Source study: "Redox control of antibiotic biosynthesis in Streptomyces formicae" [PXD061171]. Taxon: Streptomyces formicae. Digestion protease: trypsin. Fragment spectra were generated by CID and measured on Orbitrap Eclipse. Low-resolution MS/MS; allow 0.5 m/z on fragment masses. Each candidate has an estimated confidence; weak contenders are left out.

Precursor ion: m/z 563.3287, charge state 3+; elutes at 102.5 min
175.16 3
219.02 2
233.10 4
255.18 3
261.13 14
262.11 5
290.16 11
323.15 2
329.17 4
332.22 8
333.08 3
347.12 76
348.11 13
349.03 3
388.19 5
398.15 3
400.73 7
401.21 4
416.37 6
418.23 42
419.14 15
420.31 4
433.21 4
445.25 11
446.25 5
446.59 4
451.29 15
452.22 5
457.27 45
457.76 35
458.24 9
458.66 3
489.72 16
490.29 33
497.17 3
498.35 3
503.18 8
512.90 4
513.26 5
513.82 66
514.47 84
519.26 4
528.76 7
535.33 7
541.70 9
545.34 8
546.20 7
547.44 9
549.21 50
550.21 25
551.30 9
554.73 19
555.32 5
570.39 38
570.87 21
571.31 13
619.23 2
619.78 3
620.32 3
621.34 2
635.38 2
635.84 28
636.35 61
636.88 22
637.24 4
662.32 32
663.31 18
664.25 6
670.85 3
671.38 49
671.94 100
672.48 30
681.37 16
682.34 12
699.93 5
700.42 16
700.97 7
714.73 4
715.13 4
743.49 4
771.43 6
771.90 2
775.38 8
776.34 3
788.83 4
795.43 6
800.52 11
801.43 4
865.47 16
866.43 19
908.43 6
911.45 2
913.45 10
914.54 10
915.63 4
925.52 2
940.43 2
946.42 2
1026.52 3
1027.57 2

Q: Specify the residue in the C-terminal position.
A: R (arginine).

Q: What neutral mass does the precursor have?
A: The value is 1686.964 Da, the product of (m/z − 1.00728) and 3.

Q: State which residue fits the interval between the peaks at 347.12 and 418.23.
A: Gap: 71.11 | Match: alanine (A) | Residue mass: 71.04

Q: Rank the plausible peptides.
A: (tmtpro)-ELPVGLLLMAGDR
P(correct): 0.99

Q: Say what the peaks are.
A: 175.16: y1, 290.16: y2, 329.17: y3-H2O, 347.12: y3, 388.19: y7^2, 418.23: y4, 419.14: y4 iso1, 445.25: y8^2, 457.27: b6^2, 513.82: b7^2, 547.44: b2, 549.21: y5, 570.39: b8^2, 636.35: b9^2, 662.32: y6, 663.31: y6 iso1, 671.38: b10^2, 700.42: b11^2, 743.49: b4, 775.38: y7, 776.34: y7 iso1, 800.52: b5, 801.43: b5 iso1, 913.45: b6

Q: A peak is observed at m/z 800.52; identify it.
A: The annotation at m/z 800.52 is b5, which stands for the first 5 residues (ELPVG), charge 1+.